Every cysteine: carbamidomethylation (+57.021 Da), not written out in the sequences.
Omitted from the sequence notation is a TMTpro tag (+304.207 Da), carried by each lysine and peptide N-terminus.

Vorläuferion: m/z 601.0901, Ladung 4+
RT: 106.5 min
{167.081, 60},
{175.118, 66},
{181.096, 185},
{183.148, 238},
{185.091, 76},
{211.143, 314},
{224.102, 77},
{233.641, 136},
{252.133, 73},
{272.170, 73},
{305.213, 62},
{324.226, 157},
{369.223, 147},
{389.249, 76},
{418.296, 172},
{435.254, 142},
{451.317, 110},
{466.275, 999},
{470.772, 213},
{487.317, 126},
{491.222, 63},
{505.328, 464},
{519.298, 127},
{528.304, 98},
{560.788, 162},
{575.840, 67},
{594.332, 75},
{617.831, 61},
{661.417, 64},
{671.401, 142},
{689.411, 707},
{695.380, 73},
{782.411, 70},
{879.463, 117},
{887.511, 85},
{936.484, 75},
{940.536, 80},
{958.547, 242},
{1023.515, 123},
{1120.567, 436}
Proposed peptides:
#1 LSPSPTAPILPSGPSTQPPPR (prob. 99%)
Modified residues: only the fixed ones | Calculated mass: 2400.3338 Da | Measured neutral mass: 2400.331 Da | Residues whose order the peaks leave open: P3-S4, P5-T6, P8-L10
What each peak is: internal SP-H2O 167.081 | y1 175.118 | internal PI-CO 183.148 | internal SP 185.091 | internal PI 211.143 | y4^2 233.641 | y2 272.170 | cleaved tag 305.213 | internal PIL 324.226 | y3 369.223 | b1 418.296 | y4 466.275 | b2-H2O 487.317 | b2 505.328 | y11^2 560.788 | y5 594.332 | a4 661.417 | b4-H2O 671.401 | b4 689.411 | y6 695.380 | y7 782.411 | y8 879.463 | b6 887.511 | y9 936.484 | b7-H2O 940.536 | b7 958.547 | y10 1023.515 | y11 1120.567

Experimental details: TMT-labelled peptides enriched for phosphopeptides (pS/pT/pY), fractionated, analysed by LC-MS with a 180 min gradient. Conditions of this sample: fraction: 1. Digestion enzyme: trypsin. Fragmentation = HCD.